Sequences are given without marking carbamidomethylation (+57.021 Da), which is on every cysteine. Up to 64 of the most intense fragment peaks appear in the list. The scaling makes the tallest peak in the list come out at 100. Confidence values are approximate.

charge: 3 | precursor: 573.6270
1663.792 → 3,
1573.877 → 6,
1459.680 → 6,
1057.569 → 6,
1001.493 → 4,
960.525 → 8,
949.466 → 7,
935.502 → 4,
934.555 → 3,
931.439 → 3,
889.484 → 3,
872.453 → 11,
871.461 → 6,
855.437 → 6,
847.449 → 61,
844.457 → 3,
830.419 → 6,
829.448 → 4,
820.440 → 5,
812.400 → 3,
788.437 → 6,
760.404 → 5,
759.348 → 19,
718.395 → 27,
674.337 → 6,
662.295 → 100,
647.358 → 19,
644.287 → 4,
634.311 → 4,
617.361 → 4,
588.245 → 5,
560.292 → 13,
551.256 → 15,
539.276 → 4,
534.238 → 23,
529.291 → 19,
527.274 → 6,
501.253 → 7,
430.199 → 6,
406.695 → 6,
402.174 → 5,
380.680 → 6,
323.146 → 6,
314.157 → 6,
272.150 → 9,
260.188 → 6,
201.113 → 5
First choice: DRFDQPLEASNWLK
P(correct): 0.90
Mods: none
Mass error: +9.8 ppm
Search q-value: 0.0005
Observed mass: 1717.859 Da
Order not fixed by the main ion series: D1-D4, S10-W12, L13-K14
Fragment matches:
mz,ion
272.150,y4-NH3++
501.253,int. SNWL
529.291,y9++
534.238,b4+
644.287,b5-H2O+
647.358,y5+
662.295,b5+
718.395,y6+
759.348,b6+
830.419,y7-NH3+
847.449,y7+
960.525,y8+
1057.569,y9+
1459.680,b12+

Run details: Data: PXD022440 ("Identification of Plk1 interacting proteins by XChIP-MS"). Species sampled: Xenopus laevis. Experimental condition: material: chromatin immunoprecipitate from sperm nuclei replicated in egg extract; extract: formaldehyde cross-linked chromatin immunoprecipitation, in-gel tryptic digest. Enzyme: trypsin. Mass spectrometer: TripleTOF 4600.